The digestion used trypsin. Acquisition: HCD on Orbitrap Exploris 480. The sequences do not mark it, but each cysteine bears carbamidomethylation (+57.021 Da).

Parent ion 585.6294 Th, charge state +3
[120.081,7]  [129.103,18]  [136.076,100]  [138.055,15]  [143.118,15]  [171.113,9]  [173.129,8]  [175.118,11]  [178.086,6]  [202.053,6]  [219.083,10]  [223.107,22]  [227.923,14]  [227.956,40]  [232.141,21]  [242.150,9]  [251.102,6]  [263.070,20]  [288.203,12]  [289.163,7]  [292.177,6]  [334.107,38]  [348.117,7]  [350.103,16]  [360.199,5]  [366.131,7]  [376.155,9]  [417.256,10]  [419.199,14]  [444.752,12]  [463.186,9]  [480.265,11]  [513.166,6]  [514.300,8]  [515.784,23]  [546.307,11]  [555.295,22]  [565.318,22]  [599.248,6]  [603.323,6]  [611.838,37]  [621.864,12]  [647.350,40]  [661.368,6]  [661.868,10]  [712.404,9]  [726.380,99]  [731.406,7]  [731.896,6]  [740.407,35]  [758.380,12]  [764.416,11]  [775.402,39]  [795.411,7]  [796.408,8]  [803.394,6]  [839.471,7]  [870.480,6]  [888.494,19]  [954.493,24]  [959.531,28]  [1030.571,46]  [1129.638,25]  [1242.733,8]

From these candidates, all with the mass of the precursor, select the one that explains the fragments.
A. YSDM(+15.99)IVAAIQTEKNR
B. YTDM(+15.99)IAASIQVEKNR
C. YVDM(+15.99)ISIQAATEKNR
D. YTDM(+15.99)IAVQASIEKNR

Answer: A
A count of matched b and y ions gives 20 for A, 5 for B, 8 for C and 5 for D.

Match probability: 99%
Identified fragments:
175.118,y1
289.163,y2
417.256,y3
546.307,y4
647.350,y5
775.402,y6
888.494,y7
444.752,y7^2+
959.531,y8
480.265,y8^2+
1030.571,y9
515.784,y9^2+
1129.638,y10
565.318,y10^2+
1242.733,y11
621.864,y11^2+
796.408,y14^2+
251.102,b2
366.131,b3
513.166,b4
758.380,y6-NH3
870.480,y7-H2O
764.416,y14-CH4SO^2+
348.117,b3-H2O
803.394,b8-CH4SO
223.107,a2
143.118,VA-CO internal
171.113,VA internal
242.150,IQ internal
263.070,DM(+15.99) internal
350.103,SDM(+15.99) internal
360.199,M(+15.99)IV internal
376.155,DM(+15.99)I internal
463.186,SDM(+15.99)I internal
136.076,imm. Y